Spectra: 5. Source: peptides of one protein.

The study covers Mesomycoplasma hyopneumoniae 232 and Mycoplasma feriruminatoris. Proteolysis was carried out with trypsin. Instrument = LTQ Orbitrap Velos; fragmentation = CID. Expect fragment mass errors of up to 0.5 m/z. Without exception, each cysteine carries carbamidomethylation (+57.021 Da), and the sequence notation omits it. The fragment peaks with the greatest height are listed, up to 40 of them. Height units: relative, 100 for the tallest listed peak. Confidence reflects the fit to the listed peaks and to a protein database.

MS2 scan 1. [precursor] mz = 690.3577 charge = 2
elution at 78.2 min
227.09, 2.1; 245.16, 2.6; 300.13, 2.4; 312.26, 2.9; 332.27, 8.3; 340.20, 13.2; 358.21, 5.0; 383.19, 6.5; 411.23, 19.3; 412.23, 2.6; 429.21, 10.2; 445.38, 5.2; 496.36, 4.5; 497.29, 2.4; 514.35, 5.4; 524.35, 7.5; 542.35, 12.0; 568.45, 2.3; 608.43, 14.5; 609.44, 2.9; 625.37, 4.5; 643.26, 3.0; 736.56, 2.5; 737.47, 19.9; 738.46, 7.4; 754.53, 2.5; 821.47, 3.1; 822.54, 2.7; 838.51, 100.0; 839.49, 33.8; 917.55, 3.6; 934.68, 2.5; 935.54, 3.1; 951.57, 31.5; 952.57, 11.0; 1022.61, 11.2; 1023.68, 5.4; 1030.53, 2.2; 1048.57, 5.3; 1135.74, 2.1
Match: EDLAITEYLGQK
Estimated probability: 0.99
Could also be: none
Labelled peaks:
227.09, 2.1 [b2-H2O]; 245.16, 2.6 [b2]; 300.13, 2.4 [none]; 312.26, 2.9 [none]; 332.27, 8.3 [y3]; 340.20, 13.2 [b3-H2O]; 358.21, 5.0 [b3]; 383.19, 6.5 [none]; 411.23, 19.3 [b4-H2O]; 412.23, 2.6 [none]; 429.21, 10.2 [b4]; 445.38, 5.2 [y4]; 496.36, 4.5 [none]; 497.29, 2.4 [none]; 514.35, 5.4 [a5]; 524.35, 7.5 [b5-H2O]; 542.35, 12.0 [b5]; 568.45, 2.3 [y10++]; 608.43, 14.5 [y5]; 609.44, 2.9 [y5 isotope]; 625.37, 4.5 [b6-H2O]; 643.26, 3.0 [b6]; 736.56, 2.5 [none]; 737.47, 19.9 [y6]; 738.46, 7.4 [y6 isotope]; 754.53, 2.5 [b7-H2O]; 821.47, 3.1 [y7-NH3]; 822.54, 2.7 [none]; 838.51, 100.0 [y7]; 839.49, 33.8 [y7 isotope]; 917.55, 3.6 [b8-H2O]; 934.68, 2.5 [none]; 935.54, 3.1 [b8]; 951.57, 31.5 [y8]; 952.57, 11.0 [y8 isotope]; 1022.61, 11.2 [y9]; 1023.68, 5.4 [y9 isotope]; 1030.53, 2.2 [b9-H2O]; 1048.57, 5.3 [b9]; 1135.74, 2.1 [y10]

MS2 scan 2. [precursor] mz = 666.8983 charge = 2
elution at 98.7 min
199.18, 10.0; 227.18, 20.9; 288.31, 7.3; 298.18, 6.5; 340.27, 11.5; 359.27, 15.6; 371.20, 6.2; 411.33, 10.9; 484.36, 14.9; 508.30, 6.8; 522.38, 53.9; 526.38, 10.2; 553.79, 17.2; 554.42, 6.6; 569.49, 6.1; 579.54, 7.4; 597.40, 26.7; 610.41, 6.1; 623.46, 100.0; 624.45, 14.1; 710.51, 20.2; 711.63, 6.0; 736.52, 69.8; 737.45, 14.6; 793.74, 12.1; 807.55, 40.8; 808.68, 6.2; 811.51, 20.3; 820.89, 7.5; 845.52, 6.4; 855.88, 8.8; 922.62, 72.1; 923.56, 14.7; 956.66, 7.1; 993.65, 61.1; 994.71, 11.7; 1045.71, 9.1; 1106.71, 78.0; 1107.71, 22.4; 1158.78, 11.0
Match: LILADAITYAIR
Estimated probability: 0.99
Could also be: none
Labelled peaks:
199.18, 10.0 [a2]; 227.18, 20.9 [b2]; 288.31, 7.3 [y2]; 298.18, 6.5 [none]; 340.27, 11.5 [b3]; 359.27, 15.6 [y3]; 371.20, 6.2 [none]; 411.33, 10.9 [b4]; 484.36, 14.9 [none]; 508.30, 6.8 [b5-H2O]; 522.38, 53.9 [y4]; 526.38, 10.2 [b5]; 553.79, 17.2 [y10++]; 554.42, 6.6 [none]; 569.49, 6.1 [a6]; 579.54, 7.4 [b6-H2O]; 597.40, 26.7 [b6]; 610.41, 6.1 [y11++]; 623.46, 100.0 [y5]; 624.45, 14.1 [y5 isotope]; 710.51, 20.2 [b7]; 711.63, 6.0 [b7 isotope]; 736.52, 69.8 [y6]; 737.45, 14.6 [y6 isotope]; 793.74, 12.1 [none]; 807.55, 40.8 [y7]; 808.68, 6.2 [y7 isotope]; 811.51, 20.3 [b8]; 820.89, 7.5 [none]; 845.52, 6.4 [none]; 855.88, 8.8 [none]; 922.62, 72.1 [y8]; 923.56, 14.7 [y8 isotope]; 956.66, 7.1 [b9-H2O]; 993.65, 61.1 [y9]; 994.71, 11.7 [y9 isotope]; 1045.71, 9.1 [b10]; 1106.71, 78.0 [y10]; 1107.71, 22.4 [y10 isotope]; 1158.78, 11.0 [b11]

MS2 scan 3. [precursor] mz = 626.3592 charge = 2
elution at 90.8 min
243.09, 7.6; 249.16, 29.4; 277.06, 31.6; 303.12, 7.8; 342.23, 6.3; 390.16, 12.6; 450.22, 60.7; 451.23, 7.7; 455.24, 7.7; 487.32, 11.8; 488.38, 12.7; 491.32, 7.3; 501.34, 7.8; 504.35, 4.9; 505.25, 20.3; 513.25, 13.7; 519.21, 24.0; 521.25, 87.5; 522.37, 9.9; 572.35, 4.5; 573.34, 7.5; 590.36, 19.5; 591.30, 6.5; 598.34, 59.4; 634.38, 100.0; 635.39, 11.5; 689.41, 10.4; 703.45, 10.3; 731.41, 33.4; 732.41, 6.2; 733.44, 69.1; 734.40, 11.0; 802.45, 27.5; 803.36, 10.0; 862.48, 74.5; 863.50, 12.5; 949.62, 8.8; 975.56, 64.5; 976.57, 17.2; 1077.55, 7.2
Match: YLIEVIAFQR
Estimated probability: 0.99
Could also be: none
Labelled peaks:
243.09, 7.6 [none]; 249.16, 29.4 [a2]; 277.06, 31.6 [b2]; 303.12, 7.8 [y2]; 342.23, 6.3 [none]; 390.16, 12.6 [b3]; 450.22, 60.7 [y3]; 451.23, 7.7 [y3 isotope]; 455.24, 7.7 [none]; 487.32, 11.8 [none]; 488.38, 12.7 [y8++]; 491.32, 7.3 [a4]; 501.34, 7.8 [b4-H2O]; 504.35, 4.9 [y4-NH3]; 505.25, 20.3 [none]; 513.25, 13.7 [none]; 519.21, 24.0 [b4]; 521.25, 87.5 [y4]; 522.37, 9.9 [y4 isotope]; 572.35, 4.5 [none]; 573.34, 7.5 [none]; 590.36, 19.5 [a5]; 591.30, 6.5 [none]; 598.34, 59.4 [none]; 634.38, 100.0 [y5]; 635.39, 11.5 [y5 isotope]; 689.41, 10.4 [none]; 703.45, 10.3 [a6]; 731.41, 33.4 [b6]; 732.41, 6.2 [b6 isotope]; 733.44, 69.1 [y6]; 734.40, 11.0 [y6 isotope]; 802.45, 27.5 [b7]; 803.36, 10.0 [b7 isotope]; 862.48, 74.5 [y7]; 863.50, 12.5 [y7 isotope]; 949.62, 8.8 [b8]; 975.56, 64.5 [y8]; 976.57, 17.2 [y8 isotope]; 1077.55, 7.2 [b9]

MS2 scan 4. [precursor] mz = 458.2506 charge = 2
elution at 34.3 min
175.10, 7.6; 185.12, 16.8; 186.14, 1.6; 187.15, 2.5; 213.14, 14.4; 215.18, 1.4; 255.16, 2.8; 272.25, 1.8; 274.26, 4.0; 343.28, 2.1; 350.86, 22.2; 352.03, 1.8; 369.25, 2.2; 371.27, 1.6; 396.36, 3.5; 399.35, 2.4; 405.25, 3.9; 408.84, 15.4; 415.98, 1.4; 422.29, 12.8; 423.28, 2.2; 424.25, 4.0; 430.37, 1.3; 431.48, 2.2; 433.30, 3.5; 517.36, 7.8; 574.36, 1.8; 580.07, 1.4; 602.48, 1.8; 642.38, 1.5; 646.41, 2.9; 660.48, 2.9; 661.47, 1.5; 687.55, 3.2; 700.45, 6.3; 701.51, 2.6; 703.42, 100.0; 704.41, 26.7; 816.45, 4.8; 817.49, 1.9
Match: VLGENEVR
Estimated probability: 0.99
Could also be: none
Labelled peaks:
175.10, 7.6 [y1]; 185.12, 16.8 [a2]; 186.14, 1.6 [none]; 187.15, 2.5 [none]; 213.14, 14.4 [b2]; 215.18, 1.4 [none]; 255.16, 2.8 [none]; 272.25, 1.8 [none]; 274.26, 4.0 [y2]; 343.28, 2.1 [y6-H2O++]; 350.86, 22.2 [none]; 352.03, 1.8 [none]; 369.25, 2.2 [none]; 371.27, 1.6 [none]; 396.36, 3.5 [none]; 399.35, 2.4 [b4]; 405.25, 3.9 [none]; 408.84, 15.4 [y7++]; 415.98, 1.4 [none]; 422.29, 12.8 [none]; 423.28, 2.2 [none]; 424.25, 4.0 [none]; 430.37, 1.3 [none]; 431.48, 2.2 [none]; 433.30, 3.5 [none]; 517.36, 7.8 [y4]; 574.36, 1.8 [none]; 580.07, 1.4 [none]; 602.48, 1.8 [none]; 642.38, 1.5 [b6]; 646.41, 2.9 [y5]; 660.48, 2.9 [none]; 661.47, 1.5 [none]; 687.55, 3.2 [none]; 700.45, 6.3 [none]; 701.51, 2.6 [none]; 703.42, 100.0 [y6]; 704.41, 26.7 [y6 isotope]; 816.45, 4.8 [y7]; 817.49, 1.9 [y7 isotope]

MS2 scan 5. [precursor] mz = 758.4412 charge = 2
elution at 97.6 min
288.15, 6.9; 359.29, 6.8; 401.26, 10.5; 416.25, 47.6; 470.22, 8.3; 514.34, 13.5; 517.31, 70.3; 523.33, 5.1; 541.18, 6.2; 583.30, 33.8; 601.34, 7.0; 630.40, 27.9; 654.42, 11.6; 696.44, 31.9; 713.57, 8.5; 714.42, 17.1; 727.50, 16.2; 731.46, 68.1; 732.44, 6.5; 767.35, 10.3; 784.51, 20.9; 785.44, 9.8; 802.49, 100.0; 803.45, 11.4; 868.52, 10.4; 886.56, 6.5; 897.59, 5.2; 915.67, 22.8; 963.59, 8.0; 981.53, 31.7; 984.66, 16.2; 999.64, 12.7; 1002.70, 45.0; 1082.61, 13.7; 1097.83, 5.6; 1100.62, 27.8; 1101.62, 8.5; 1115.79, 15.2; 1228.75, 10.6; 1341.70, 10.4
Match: ASEIISIATLTGAIR
Estimated probability: 0.99
Could also be: none
Labelled peaks:
288.15, 6.9 [none]; 359.29, 6.8 [y3]; 401.26, 10.5 [b4]; 416.25, 47.6 [y4]; 470.22, 8.3 [none]; 514.34, 13.5 [b5]; 517.31, 70.3 [y5]; 523.33, 5.1 [none]; 541.18, 6.2 [none]; 583.30, 33.8 [b6-H2O]; 601.34, 7.0 [b6]; 630.40, 27.9 [y6]; 654.42, 11.6 [none]; 696.44, 31.9 [b7-H2O]; 713.57, 8.5 [none]; 714.42, 17.1 [b7]; 727.50, 16.2 [none]; 731.46, 68.1 [y7]; 732.44, 6.5 [y7 isotope]; 767.35, 10.3 [b8-H2O]; 784.51, 20.9 [y8-H2O]; 785.44, 9.8 [none]; 802.49, 100.0 [y8]; 803.45, 11.4 [y8 isotope]; 868.52, 10.4 [b9-H2O]; 886.56, 6.5 [b9]; 897.59, 5.2 [y9-H2O]; 915.67, 22.8 [y9]; 963.59, 8.0 [none]; 981.53, 31.7 [b10-H2O]; 984.66, 16.2 [y10-H2O]; 999.64, 12.7 [b10]; 1002.70, 45.0 [y10]; 1082.61, 13.7 [b11-H2O]; 1097.83, 5.6 [y11-H2O]; 1100.62, 27.8 [b11]; 1101.62, 8.5 [b11 isotope]; 1115.79, 15.2 [y11]; 1228.75, 10.6 [y12]; 1341.70, 10.4 [b14]

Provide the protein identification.
Probable cytosol aminopeptidase (pepA, Q600J3, Mesomycoplasma hyopneumoniae).

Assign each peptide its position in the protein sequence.
EDLAITEYLGQK (37-48), YLIEVIAFQR (94-103), VLGENEVR (184-191), LILADAITYAIR (318-329), ASEIISIATLTGAIR (333-347).

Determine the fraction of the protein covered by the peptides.
Of 459 residues, they cover 57 (12%).